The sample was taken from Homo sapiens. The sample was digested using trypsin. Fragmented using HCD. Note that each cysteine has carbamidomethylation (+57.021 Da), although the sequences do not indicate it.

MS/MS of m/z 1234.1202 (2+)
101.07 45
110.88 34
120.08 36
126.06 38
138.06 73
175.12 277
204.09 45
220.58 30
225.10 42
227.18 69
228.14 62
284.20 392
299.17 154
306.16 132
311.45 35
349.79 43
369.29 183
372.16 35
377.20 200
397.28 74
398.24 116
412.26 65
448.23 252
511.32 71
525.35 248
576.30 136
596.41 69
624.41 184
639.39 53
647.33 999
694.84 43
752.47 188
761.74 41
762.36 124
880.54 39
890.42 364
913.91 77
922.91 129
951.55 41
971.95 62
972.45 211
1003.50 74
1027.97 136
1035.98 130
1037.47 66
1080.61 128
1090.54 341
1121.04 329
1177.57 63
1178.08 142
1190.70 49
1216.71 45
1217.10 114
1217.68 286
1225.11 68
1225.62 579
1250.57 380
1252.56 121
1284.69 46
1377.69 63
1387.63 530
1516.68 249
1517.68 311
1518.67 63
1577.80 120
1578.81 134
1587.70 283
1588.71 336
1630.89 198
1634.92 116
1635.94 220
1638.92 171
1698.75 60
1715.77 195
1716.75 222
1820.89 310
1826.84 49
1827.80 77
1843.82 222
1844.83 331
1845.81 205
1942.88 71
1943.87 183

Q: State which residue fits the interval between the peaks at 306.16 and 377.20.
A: The separation is 71.04, consistent with alanine (A) at residue mass 71.04.

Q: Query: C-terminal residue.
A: Arginine, i.e. R.

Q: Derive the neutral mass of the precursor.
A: Applying (m/z − 1.00728) × 2 yields 2466.226 Da.

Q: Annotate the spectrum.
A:
y1 +R	175.12
y2 +M	306.16
y3 +A	377.20
y4 +A	448.23
y5 +Q	576.30
y6 +A	647.33
y7 +D	762.36
y8 +Q	890.42
y9 +I	1003.50
y10 +S	1090.54
y11 +C	1250.57
y12 +H	1387.63
y13 +E	1516.68
y14 +A	1587.70
y15 +Q	1715.77
y16 +Q	1843.82
y17 +V	1942.88
y17(2+)	971.95
y18(2+) +Q	1035.98
y20(2+) +GL	1121.04
y21(2+) +L	1177.57
b2 +IL	227.18
b3 +G	284.20
b4 +L	397.28
b5 +Q	525.35
b6 +V	624.41
b7 +Q	752.47
b8 +Q	880.54
b10 +AE	1080.61
b11 +H	1217.68
b12 +C	1377.69
b14 +SI	1577.80
b16 +QD	1820.89
y15-NH3	1698.75
y16-NH3(2+)	913.91
a4	369.29
a6	596.41
prec-H2O(2+)	1225.11
prec-NH3(2+)	1225.62
internal-QV	228.14
internal-GLQ	299.17
internal-GLQV	398.24
internal-LGLQ	412.26
immonium Q	101.07
y13+i	1517.68
b14+i	1578.81
y14+i	1588.71
y16+i	1844.83

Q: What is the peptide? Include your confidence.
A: {"ILGLQVQQAEHCSIQDAQAAMR": "99%"}

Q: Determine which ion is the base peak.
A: You are looking at y6 at m/z 647.33, which corresponds to the last 6 residues (AQAAMR), charge 1+.

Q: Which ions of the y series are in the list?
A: y1, y2, y3, y4, y5, y6, y7, y8, y9, y10, y11, y12, y13, y14, y15, y16, y17, y18, y20 and y21.

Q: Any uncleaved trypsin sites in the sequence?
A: No, none.

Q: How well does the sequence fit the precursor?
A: Computed m/z 1234.1127, giving +6.1 ppm error.